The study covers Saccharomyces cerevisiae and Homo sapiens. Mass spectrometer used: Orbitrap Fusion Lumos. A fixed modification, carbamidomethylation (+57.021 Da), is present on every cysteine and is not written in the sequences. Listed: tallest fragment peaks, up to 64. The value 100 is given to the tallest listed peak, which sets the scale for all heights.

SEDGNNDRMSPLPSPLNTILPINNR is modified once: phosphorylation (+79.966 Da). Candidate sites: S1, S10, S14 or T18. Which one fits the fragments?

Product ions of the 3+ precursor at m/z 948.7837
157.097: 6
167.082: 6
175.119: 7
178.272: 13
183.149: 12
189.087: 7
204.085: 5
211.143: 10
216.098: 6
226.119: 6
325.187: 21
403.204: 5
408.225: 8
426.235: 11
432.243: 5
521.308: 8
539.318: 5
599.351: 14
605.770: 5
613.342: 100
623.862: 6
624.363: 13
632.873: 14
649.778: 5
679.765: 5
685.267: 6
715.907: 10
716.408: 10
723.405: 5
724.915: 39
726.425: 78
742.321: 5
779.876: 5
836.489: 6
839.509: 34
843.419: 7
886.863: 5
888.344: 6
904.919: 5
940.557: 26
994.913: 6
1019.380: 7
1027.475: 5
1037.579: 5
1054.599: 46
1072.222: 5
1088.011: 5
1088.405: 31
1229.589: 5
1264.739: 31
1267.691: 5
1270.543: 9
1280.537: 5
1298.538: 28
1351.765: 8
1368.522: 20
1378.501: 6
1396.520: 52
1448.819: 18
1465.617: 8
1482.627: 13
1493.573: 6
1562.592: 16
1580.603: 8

Looking at y13(2+) at 724.915, b12 at 1396.520 and y13 at 1448.819, the match is with S10, not with S14. A fit to y13(2+) at 724.915, y9 at 1054.599 and b12 at 1396.520 is obtained with S10 and not with T18. Take b8 at 888.344 and b9 at 1019.380: this evidence fits S10 and not S1. The residue carrying it is S10: SEDGNNDRMS[Phospho]PLPSPLNTILPINNR.

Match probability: 95%
Annotated peaks: y1 175.12, y3 403.20, y5 613.34, y6 726.43, y7 839.51, y8 940.56, y9 1054.60, y11 1264.74, y11(2+) 632.87, y12 1351.77, y13 1448.82, y13(2+) 724.92, b8 888.34, b9 1019.38, b12 1396.52, b13 1493.57, b14 1580.60, y9-NH3 1037.58, y11-H2O(2+) 623.86, y11-NH3(2+) 624.36, y13-H2O(2+) 715.91, y13-NH3(2+) 716.41, b10-H3PO4 1088.41, b12-H3PO4 1298.54, b12-H2O 1378.50, b12-H3PO4(2+) 649.78, b14-H3PO4 1482.63, b14-H2O 1562.59, b16-H2O(2+) 886.86, b18-NH3(2+) 994.91, a2 189.09, a12 1368.52, int. PL-CO 183.15, int. PL 211.14, int. NT 216.10, int. PLN 325.19, int. PLNT 426.24, int. PLNTI 539.32